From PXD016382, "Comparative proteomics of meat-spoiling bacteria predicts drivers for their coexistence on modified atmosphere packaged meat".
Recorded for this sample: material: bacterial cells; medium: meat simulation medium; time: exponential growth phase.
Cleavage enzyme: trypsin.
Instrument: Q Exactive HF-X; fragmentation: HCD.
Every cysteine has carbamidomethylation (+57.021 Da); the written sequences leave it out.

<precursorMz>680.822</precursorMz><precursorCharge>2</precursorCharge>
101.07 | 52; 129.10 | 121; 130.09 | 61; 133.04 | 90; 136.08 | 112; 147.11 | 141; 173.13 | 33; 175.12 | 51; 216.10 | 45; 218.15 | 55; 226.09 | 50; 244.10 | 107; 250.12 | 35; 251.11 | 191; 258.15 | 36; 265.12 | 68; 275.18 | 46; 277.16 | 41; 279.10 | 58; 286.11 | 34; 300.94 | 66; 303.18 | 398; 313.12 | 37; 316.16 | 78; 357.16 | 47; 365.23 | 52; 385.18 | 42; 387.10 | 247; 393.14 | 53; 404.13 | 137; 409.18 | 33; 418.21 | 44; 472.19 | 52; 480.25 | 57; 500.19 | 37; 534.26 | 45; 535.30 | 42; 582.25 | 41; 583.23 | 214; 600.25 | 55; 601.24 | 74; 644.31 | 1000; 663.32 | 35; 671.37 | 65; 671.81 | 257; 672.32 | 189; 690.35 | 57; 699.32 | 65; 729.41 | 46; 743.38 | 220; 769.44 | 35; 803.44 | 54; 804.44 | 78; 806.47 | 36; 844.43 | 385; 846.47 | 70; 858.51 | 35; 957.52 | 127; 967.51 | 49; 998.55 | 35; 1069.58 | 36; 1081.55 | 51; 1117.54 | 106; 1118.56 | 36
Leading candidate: QDCLTVPEDQR
Confidence in the match: firm
Also possible: none found
Molecular formula: C54H89N17O22S; Theoretical neutral mass: 1359.6089 Da; Share of listed intensity explained: 56%; Backbone bonds with an ion: 8 of 10; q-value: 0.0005; From protein: DNA translocase FtsK (RAK27_14605, A0AAW9JSU8); Position in protein: 879-889; Protein's organism: Carnobacterium maltaromaticum
Fragment ions: 644.31 y5, 303.18 y2, 844.43 y7, 671.81 parent-H2O^2+, 387.10 b3-NH3, 743.38 y6, 404.13 b3, 957.52 y8, 244.10 b2, 1117.54 y9, 133.04 immonium C(cam), 601.24 b5-NH3, 699.32 b6-H2O, 600.25 b5-H2O, 101.07 a1, 175.12 y1, 226.09 b2-H2O, 216.10 a2, 418.21 y3, 500.19 b4-NH3